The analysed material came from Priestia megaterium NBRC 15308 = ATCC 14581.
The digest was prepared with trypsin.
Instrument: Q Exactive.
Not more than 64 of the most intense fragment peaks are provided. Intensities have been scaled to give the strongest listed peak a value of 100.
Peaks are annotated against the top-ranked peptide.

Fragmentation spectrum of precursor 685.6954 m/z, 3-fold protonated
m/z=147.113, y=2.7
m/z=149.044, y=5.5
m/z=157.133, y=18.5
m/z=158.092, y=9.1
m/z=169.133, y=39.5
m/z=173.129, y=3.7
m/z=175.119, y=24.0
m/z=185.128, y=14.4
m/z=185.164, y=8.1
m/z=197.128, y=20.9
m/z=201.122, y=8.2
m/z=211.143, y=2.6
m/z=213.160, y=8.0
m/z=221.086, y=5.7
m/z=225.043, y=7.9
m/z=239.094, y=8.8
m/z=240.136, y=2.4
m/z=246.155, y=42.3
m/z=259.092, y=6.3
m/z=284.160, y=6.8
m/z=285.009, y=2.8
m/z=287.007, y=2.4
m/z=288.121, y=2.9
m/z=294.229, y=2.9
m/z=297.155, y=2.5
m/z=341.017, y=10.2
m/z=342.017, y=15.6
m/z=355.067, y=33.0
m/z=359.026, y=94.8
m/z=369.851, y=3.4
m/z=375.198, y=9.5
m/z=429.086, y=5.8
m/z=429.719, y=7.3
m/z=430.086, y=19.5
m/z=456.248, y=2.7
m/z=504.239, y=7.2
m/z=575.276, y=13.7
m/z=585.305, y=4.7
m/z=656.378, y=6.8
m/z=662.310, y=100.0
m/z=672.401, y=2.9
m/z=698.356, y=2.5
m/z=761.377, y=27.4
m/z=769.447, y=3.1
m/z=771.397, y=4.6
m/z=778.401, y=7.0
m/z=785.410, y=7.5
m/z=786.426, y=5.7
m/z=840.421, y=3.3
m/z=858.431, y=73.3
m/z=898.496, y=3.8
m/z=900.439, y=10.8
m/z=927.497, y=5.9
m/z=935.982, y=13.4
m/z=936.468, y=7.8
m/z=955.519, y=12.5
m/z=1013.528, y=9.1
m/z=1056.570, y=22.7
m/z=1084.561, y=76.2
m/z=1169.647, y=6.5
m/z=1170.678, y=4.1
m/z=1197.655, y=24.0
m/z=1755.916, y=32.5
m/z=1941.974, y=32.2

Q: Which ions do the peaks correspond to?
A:
m/z 175.119: y1 +R
m/z 246.155: y2 +A
m/z 375.198: y3 +E
m/z 504.239: y4 +E
m/z 575.276: y5 +A
m/z 662.310: y6 +S
m/z 761.377: y7 +V
m/z 858.431: y8 +P
m/z 429.719: y8(2+)
m/z 778.401: y14(2+)
m/z 1755.916: y16 +SL
m/z 935.982: y17(2+) +D
m/z 1941.974: y18 +A
m/z 185.128: b2 +IA
m/z 769.447: b7
m/z 955.519: b9 +GE
m/z 1084.561: b10 +E
m/z 1197.655: b11 +L
m/z 158.092: y1-17
m/z 840.421: y8-18
m/z 157.133: a2
m/z 1056.570: a10
m/z 1169.647: a11
m/z 169.133: internal PV-28
m/z 173.129: internal SL-28
m/z 197.128: internal PV
m/z 201.122: internal SL
m/z 211.143: internal LP
m/z 259.092: internal EE
m/z 284.160: internal PVS

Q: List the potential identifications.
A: IADSLLRGEELPVSAEEAR (0.99)